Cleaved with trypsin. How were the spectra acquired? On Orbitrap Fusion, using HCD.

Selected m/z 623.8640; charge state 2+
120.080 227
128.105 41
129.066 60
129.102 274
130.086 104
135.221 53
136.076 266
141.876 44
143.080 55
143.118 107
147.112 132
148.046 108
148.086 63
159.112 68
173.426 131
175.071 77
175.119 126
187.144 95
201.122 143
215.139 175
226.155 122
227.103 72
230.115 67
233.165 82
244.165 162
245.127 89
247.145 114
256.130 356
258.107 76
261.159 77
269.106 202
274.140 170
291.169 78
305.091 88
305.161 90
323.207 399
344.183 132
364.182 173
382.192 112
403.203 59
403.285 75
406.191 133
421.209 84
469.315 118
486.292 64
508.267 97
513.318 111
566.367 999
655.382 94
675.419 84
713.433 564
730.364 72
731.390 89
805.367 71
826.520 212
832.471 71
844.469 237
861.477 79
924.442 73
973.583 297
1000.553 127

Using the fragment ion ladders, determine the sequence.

With a charge of 2+, the precursor at m/z 623.8640 amounts to 1245.713 Da as a neutral molecule.

y ladder, starting at 19.018 for water plus a proton, read from the C-terminus:
y1 147.112: +128.094 = K
y2 244.165: +97.053 = P
y4 469.315: +225.150 = possibly K + P
y5 566.367: +97.052 = P
y6 713.433: +147.066 = F
y7 826.520: +113.087 = L/I
y8 973.583: +147.063 = F
Last y ion to whole peptide (MH+): 273.14 = a stretch that the mass alone does not identify

b ladder, read from the N-terminal end, beginning with a proton (1.007):
b2 175.071: +174.064 = tentatively S + S
b3 274.140: +99.069 = V
b4 421.209: +147.069 = F

Sequence with mass gaps: (174.064 Da)VFLFP(225.150 Da)PK. Mass does not tell L from I, so L stands for either.

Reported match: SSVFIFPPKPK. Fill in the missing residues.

- SS: calculated 174.064, observed 174.064
- PK: calculated 225.148, observed 225.150
Whole peptide: calculated 1245.712 Da, measured 1245.713.

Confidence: 99%
Peak assignments:
y5: 566.367
y6: 713.433
PPK internal: 323.207
b3-H2O: 256.130
y8: 973.583
y1-H2O: 129.102
immonium F: 120.080
y7: 826.520
b3: 274.140
y2: 244.165
y1: 147.112
y2-H2O: 226.155
y4: 469.315
VF internal: 247.145
y1-NH3: 130.086
FP internal: 245.127
b4: 421.209
FI-CO internal: 233.165
b2: 175.071
FI internal: 261.159
b4-H2O: 403.203